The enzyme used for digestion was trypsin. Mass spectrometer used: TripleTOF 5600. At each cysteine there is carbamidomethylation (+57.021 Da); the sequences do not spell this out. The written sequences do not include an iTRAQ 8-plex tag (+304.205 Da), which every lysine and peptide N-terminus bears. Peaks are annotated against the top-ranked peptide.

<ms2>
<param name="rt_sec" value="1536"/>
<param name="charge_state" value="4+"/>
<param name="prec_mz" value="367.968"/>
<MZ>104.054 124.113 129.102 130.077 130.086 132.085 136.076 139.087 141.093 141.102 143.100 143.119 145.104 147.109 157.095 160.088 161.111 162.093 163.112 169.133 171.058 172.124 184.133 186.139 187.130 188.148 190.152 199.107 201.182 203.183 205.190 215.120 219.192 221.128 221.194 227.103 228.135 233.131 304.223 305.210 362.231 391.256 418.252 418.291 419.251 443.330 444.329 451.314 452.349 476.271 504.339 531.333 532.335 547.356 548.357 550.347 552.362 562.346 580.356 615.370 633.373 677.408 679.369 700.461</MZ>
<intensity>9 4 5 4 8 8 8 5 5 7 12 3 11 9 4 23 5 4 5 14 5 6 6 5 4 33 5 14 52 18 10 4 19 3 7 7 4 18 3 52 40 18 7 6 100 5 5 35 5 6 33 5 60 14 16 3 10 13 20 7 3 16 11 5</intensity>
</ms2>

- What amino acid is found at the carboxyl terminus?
  Lysine [K].

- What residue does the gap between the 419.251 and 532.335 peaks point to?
  A difference of 113.084 is observed; it matches leucine or isoleucine (L/I), residue mass 113.084.

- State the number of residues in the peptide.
  Length: 8 residues.

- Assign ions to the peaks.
  451.314: y(1), 580.356: y(2), 677.408: y(3), 362.231: b(1), 419.251: b(2), 532.335: b(3), 679.369: b(4), 562.346: y(2)-H2O, 615.370: b(4)-CH4SO, 391.256: a(2), 504.339: a(3), 199.107: PE-CO internal, 227.103: PE internal, 104.054: imm M, 305.210: tag ion

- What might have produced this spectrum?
  GGIM[Oxidation]LPEK, near certain